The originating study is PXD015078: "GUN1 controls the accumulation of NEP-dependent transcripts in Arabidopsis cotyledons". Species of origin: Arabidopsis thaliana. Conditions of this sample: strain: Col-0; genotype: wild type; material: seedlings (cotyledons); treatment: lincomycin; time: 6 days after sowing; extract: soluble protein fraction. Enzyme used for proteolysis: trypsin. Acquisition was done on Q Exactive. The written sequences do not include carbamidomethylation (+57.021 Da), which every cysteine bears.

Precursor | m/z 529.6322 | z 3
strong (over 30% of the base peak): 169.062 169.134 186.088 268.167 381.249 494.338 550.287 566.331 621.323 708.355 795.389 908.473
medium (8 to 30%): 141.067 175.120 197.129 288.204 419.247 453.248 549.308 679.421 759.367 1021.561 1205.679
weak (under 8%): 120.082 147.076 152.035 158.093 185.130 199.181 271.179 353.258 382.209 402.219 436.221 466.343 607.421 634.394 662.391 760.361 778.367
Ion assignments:
m/z 158.093: a2
m/z 169.062: b2-NH3
m/z 169.134: int PV-CO
m/z 175.120: y1
m/z 185.130: int AL
m/z 186.088: b2
m/z 197.129: int PV
m/z 268.167: int PVA
m/z 271.179: y2-NH3
m/z 288.204: y2
m/z 381.249: int PVAL
m/z 382.209: b4
m/z 402.219: y3-NH3
m/z 419.247: y3
m/z 436.221: b5-NH3
m/z 453.248: b5
m/z 494.338: int PVALL
m/z 549.308: b6-NH3
m/z 550.287: y4
m/z 566.331: b6
m/z 607.421: int PVALLL
m/z 621.323: y5
m/z 662.391: b7-NH3
m/z 679.421: b7
m/z 708.355: y6
m/z 778.367: y7-NH3
m/z 795.389: y7
m/z 908.473: y8
m/z 1021.561: y9
m/z 1205.679: y11
Candidate: ANPVALLLSSAMMLR
Probability correct: 0.99
Other possibilities: none in contention
Molecular formula: C69H123N19O19S2; Monoisotopic mass: 1585.8684 Da; Precursor error: +4.0 ppm; Intensity explained: 90%; Backbone bonds with an ion: 12 of 14; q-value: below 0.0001; Measured neutral mass: 1585.875 Da